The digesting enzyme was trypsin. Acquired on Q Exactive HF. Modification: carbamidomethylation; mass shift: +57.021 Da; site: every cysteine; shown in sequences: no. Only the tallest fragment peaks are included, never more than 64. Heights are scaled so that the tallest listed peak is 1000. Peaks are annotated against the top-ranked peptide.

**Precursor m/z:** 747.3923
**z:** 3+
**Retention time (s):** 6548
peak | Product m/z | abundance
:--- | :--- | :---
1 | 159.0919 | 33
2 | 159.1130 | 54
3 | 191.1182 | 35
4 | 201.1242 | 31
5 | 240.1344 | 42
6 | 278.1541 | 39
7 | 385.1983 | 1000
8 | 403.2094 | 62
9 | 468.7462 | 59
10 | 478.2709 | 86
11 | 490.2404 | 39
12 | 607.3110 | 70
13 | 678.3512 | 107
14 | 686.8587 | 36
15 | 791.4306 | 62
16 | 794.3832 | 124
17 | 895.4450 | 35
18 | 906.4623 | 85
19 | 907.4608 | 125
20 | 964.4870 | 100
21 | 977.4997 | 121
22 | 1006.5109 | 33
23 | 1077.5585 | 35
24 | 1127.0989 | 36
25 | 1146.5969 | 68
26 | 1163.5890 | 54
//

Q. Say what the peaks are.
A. 159.0919 -> immonium W; 201.1242 -> LS internal; 278.1541 -> y2; 478.2709 -> y4; 607.3110 -> y5; 678.3512 -> y6; 791.4306 -> y7; 794.3832 -> b7; 906.4623 -> y8; 907.4608 -> b8; 964.4870 -> b9; 977.4997 -> y9; 1077.5585 -> b10; 1146.5969 -> b11-H2O; 1163.5890 -> y11

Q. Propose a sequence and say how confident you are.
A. KGYTSWAIGLSVADLAESIMK (0.99)

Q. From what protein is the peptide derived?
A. L-lactate dehydrogenase A chain (LDHA, P00338), residues 245 to 265.

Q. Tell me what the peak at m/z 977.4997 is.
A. Peak m/z 977.4997 -> y9: the last 9 residues (ADLAESIMK), charge 1+.